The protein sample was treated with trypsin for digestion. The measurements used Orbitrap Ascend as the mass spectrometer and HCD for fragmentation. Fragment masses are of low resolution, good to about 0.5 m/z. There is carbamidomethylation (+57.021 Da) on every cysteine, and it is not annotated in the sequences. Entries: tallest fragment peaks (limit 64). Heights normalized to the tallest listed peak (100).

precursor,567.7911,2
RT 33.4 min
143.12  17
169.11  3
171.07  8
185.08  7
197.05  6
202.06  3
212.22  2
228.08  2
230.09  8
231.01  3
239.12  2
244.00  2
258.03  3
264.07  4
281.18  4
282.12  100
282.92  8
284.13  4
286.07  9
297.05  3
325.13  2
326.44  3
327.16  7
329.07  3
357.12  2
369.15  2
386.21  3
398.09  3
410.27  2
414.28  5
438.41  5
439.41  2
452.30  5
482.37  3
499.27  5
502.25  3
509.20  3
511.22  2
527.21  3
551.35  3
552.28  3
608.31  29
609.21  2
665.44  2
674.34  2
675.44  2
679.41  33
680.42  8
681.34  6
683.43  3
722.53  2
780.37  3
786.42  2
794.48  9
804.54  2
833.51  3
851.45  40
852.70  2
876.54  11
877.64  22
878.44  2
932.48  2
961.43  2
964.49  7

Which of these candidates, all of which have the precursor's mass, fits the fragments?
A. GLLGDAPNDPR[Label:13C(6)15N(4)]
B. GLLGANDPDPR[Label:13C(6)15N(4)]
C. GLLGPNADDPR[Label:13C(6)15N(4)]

The answer is A.

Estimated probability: 99%
Explained peaks: {"a2": 143.12, "b2": 171.07, "y1": 185.08, "y2": 282.12, "b6-H2O": 509.20, "y4": 511.22, "b6": 527.21, "y5": 608.31, "y5 isotope": 609.21, "y6": 679.41, "y6 isotope": 680.42, "y7": 794.48, "y8-H2O": 833.51, "y8": 851.45, "b10-H2O": 932.48, "y9": 964.49}